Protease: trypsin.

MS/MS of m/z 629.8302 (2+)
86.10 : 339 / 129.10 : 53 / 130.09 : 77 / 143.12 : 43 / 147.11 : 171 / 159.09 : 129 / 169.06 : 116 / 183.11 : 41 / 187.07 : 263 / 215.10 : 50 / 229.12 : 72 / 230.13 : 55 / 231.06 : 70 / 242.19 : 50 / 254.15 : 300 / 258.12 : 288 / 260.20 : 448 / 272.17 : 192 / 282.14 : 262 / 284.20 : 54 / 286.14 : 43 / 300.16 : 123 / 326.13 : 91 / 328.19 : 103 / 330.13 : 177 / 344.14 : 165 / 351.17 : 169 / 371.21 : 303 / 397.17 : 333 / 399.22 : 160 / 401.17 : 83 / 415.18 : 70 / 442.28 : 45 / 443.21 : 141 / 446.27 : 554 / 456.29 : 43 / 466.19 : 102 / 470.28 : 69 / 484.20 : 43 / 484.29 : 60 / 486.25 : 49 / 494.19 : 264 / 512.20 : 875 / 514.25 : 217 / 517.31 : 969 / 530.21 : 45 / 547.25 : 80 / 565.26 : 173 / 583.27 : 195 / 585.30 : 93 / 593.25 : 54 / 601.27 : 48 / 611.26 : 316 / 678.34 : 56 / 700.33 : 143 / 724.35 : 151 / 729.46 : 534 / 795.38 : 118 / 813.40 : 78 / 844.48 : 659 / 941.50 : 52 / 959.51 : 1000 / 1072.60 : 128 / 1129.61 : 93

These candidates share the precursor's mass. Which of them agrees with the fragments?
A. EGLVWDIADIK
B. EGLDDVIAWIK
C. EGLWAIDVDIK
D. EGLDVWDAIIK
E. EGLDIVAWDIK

Option B.

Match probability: 0.99
Labelled peaks:
130.09,y1-NH3
147.11,y1
159.09,imm(W)
169.06,b2-H2O
187.07,b2
215.10,internal DV
229.12,internal LD
230.13,internal AW-CO
231.06,internal DD
242.19,y2-H2O
258.12,internal AW
260.20,y2
282.14,b3-H2O
284.20,internal VIA
286.14,internal GLD
328.19,internal DVI
330.13,internal DDV
344.14,internal LDD
371.21,internal IAW
397.17,b4-H2O
399.22,internal DVIA
401.17,internal GLDD
415.18,b4
443.21,internal LDDV
446.27,y3
470.28,internal VIAW
484.29,internal IAWI
512.20,b5-H2O
517.31,y4
530.21,b5
611.26,b6-H2O
724.35,b7-H2O
729.46,y6
795.38,b8-H2O
813.40,b8
844.48,y7
941.50,y8-H2O
959.51,y8
1072.60,y9
1129.61,y10